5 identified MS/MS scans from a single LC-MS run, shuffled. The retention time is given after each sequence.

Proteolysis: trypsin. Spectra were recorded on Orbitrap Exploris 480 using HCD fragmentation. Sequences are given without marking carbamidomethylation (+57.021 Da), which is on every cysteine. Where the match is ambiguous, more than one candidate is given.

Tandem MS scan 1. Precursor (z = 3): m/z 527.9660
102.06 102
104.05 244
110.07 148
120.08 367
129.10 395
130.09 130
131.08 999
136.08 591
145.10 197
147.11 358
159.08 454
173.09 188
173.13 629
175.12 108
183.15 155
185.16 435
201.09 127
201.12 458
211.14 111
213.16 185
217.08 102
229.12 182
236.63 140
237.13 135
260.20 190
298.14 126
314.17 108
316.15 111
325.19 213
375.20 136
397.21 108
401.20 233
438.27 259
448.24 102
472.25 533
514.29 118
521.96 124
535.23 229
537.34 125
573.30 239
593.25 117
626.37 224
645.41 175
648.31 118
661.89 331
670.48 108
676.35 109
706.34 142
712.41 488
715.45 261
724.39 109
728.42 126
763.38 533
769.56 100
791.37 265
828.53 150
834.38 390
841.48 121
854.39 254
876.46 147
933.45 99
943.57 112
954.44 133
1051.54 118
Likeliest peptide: SATADTEHVLLAILK
Match probability: 99%
Other possibilities: none in contention
Peak assignments:
102.06,E immonium
110.07,H immonium
129.10,y1-H2O
130.09,y1-NH3
131.08,a2
147.11,y1
159.08,b2
260.20,y2
521.96,prec-H2O³⁺
626.37,y11²⁺
661.89,y12²⁺
670.48,y6
712.41,y13²⁺
769.56,y7
Probable co-eluting peptide: SIEAIIYSMTPAER (3+, m/z 527.60): y1 175.12, b2 201.12, y3 375.20, b4 401.20, y4 472.25, b5 514.29, y5 573.30, y7 791.37, y8 954.44
Recorded at 95.5 min

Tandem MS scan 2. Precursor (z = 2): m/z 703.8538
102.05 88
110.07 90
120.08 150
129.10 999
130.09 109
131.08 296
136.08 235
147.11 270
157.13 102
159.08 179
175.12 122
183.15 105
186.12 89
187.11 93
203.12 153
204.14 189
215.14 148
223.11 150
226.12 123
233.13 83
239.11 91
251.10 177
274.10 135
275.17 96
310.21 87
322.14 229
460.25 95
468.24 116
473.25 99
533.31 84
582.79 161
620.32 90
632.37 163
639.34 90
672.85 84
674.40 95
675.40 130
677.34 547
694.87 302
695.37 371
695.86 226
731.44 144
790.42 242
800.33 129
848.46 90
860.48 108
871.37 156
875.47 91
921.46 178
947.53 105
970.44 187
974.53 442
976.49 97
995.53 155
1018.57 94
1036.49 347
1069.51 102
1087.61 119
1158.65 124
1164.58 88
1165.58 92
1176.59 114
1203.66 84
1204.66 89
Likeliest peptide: ELKDMIGFGGSPR
Match probability: 90%
Other possibilities: none in contention
Peak assignments:
102.05,a1
120.08,F immonium
175.12,y1
215.14,a2
468.24,b4-H2O
473.25,y5
582.79,y11²⁺
620.32,y6
639.34,y12²⁺
677.34,y7
790.42,y8
921.46,y9
1036.49,y10
1164.58,y11
1165.58,y11 isotope
Recorded at 64.4 min

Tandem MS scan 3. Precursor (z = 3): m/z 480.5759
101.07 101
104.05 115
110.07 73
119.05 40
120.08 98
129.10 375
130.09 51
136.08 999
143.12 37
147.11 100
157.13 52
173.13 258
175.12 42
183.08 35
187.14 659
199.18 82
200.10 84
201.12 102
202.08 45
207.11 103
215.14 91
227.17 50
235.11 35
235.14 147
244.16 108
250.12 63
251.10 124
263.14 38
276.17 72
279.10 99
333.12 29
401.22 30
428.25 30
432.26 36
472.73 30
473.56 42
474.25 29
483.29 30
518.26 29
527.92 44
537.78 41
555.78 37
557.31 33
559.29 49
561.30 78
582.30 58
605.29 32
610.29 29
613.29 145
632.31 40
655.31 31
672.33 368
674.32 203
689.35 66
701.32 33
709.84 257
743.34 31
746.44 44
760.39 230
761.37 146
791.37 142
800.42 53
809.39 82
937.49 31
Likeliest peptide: TIDYFKPGDQQK
Match probability: 99%
Other possibilities: none in contention
Peak assignments:
101.07,Q immonium
120.08,F immonium
129.10,y1-H2O
130.09,y1-NH3
136.08,Y immonium
147.11,y1
187.14,a2
215.14,b2
474.25,y8²⁺
518.26,y4
555.78,y9²⁺
613.29,y10²⁺
655.31,y6-NH3
672.33,y6
800.42,y7
Recorded at 47.7 min

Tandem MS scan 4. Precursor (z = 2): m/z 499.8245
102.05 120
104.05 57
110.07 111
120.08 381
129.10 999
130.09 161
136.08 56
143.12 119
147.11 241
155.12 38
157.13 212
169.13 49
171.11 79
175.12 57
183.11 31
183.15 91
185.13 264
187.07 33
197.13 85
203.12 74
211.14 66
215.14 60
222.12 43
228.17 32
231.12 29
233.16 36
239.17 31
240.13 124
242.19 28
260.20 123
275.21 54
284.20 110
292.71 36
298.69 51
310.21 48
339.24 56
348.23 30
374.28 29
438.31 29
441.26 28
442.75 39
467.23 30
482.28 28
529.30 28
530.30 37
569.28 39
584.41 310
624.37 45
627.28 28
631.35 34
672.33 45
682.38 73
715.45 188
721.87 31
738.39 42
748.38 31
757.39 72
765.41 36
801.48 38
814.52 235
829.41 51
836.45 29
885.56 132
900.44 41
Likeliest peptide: LAVMPLVKK
Match probability: 99%
Other possibilities: none in contention
Peak assignments:
104.05,M immonium
129.10,y1-H2O
130.09,y1-NH3
147.11,y1
157.13,a2
185.13,b2
275.21,y2
284.20,b3
292.71,y5²⁺
310.21,int PLV
374.28,y3
438.31,int PLVK
584.41,y5
715.45,y6
814.52,y7
885.56,y8
Recorded at 53.1 min

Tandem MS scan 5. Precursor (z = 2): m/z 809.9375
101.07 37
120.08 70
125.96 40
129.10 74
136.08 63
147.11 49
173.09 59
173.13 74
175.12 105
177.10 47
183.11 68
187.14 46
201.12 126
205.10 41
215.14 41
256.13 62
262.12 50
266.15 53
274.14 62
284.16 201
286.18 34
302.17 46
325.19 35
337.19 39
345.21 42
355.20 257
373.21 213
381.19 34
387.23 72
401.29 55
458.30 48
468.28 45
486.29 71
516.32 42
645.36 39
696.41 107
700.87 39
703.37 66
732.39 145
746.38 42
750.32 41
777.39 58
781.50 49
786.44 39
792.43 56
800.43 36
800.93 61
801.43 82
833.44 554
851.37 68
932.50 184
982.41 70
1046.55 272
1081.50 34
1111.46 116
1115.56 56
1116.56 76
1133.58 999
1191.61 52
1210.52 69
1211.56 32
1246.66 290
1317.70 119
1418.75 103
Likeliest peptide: VTTAISNVTSEDLLR
Match probability: 99%
Other possibilities: none in contention
Peak assignments:
173.09,int TA
173.13,a2
175.12,y1
183.11,b2-H2O
201.12,b2
256.13,int TTA-H2O
274.14,int TTA
284.16,b3-H2O
286.18,int TAI
302.17,b3
345.21,a4
355.20,b4-H2O
373.21,b4
387.23,int TTAI
401.29,y3
458.30,a5
468.28,b5-H2O
486.29,b5
516.32,y4
645.36,y5
700.87,y13-H2O²⁺
732.39,y6
786.44,b8
800.93,prec-H2O²⁺
801.43,prec-NH3²⁺
833.44,y7
932.50,y8
1046.55,y9
1115.56,y10-H2O
1116.56,y10-NH3
1133.58,y10
1246.66,y11
1317.70,y12
1418.75,y13
Recorded at 74.2 min